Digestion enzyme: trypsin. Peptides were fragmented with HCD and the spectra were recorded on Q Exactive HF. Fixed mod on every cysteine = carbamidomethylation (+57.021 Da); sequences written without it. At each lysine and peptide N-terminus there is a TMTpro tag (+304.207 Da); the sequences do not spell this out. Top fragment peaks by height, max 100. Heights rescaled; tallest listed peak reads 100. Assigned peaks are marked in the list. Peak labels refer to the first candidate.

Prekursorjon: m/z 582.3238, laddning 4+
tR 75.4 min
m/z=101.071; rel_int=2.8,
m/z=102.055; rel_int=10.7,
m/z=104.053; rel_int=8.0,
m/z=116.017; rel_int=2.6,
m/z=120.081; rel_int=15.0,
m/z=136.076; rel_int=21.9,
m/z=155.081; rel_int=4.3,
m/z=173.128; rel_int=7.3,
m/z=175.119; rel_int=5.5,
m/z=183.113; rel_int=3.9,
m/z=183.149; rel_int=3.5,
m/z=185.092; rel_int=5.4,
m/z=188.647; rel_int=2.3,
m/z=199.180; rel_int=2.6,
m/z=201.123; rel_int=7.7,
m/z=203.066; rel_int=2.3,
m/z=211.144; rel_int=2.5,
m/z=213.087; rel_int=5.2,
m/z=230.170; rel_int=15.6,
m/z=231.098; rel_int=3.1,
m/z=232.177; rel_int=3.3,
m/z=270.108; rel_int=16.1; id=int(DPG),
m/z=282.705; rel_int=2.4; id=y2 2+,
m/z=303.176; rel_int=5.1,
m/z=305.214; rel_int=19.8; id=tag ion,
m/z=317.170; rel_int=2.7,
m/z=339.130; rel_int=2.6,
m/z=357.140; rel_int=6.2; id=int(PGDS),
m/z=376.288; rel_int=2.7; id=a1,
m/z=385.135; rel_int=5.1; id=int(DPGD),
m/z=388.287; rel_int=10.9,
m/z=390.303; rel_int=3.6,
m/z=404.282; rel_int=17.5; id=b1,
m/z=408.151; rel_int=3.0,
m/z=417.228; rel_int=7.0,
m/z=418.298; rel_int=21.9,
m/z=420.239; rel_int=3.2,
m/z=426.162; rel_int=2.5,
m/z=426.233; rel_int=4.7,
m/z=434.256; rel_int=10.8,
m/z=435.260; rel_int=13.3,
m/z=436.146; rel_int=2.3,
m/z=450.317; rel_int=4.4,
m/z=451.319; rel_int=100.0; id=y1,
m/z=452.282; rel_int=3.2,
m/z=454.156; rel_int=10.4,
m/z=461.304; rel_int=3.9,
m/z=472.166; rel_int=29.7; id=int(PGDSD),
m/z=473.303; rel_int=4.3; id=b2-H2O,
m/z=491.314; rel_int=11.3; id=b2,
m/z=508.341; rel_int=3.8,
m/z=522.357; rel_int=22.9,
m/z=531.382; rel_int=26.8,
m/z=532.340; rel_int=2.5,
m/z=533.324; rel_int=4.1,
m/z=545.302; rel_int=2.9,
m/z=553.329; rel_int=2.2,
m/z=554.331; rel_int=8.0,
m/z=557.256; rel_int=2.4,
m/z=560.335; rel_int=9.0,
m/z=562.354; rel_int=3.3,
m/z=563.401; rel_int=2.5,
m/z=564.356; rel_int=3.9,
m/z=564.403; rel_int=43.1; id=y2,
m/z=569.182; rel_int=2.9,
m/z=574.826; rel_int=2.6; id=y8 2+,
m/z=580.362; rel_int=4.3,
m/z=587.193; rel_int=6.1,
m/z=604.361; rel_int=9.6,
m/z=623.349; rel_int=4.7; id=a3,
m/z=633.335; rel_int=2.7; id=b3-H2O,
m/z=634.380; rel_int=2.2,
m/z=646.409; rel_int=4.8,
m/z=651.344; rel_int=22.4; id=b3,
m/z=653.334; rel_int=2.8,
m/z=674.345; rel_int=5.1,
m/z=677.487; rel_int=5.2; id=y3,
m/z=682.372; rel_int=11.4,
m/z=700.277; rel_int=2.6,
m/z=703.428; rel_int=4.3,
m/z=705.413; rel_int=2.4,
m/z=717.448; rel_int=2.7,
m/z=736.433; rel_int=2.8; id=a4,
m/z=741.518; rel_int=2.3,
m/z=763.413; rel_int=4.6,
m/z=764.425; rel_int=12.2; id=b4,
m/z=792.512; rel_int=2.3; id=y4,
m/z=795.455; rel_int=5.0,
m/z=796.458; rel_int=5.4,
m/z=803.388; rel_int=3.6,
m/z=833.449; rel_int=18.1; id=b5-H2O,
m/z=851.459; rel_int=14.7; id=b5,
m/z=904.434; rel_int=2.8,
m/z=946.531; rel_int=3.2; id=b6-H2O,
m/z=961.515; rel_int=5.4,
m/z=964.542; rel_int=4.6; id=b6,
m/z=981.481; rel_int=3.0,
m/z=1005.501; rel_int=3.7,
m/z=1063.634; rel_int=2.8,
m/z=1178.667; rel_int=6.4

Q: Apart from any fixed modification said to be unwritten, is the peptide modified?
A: None to report.

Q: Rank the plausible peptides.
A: VSCLSIVDPGDSDIIK - 99%

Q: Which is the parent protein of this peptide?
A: Large ribosomal subunit protein eL30z (RPL30A, Q9C8F7), residues 91 to 106 (other genes whose proteins hold it: 4).